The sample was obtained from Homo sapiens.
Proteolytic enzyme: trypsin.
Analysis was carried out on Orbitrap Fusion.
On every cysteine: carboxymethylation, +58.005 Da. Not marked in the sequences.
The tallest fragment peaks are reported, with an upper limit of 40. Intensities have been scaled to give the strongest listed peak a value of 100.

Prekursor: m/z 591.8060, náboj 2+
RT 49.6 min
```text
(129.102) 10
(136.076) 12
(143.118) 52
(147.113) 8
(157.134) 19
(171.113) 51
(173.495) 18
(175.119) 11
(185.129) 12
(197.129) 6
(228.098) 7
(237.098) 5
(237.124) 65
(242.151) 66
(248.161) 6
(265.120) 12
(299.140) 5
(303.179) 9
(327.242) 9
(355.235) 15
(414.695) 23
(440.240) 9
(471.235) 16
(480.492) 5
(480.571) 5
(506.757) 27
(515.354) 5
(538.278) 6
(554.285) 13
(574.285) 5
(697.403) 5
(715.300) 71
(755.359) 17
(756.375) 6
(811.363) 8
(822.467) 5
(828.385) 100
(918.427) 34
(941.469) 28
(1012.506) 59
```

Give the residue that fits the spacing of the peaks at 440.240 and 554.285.
The observed gap, 114.045, agrees with the residue mass of asparagine (N), 114.043.

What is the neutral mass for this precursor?
Using (m/z − 1.00728) × 2, the mass is 1181.597 Da.

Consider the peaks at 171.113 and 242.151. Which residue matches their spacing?
Subtraction gives 71.038, which matches the residue mass of alanine (A) (71.037).

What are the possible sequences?
AVAILCNHQR [99%]

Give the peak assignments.
- 175.119: y1
- 303.179: y2
- 440.240: y3
- 554.285: y4
- 715.300: y5
- 828.385: y6
- 414.695: y6++
- 941.469: y7
- 471.235: y7++
- 1012.506: y8
- 506.757: y8++
- 171.113: b2
- 242.151: b3
- 355.235: b4
- 811.363: y6-NH3
- 143.118: a2
- 327.242: a4
- 157.134: int. AI-CO
- 185.129: int. AI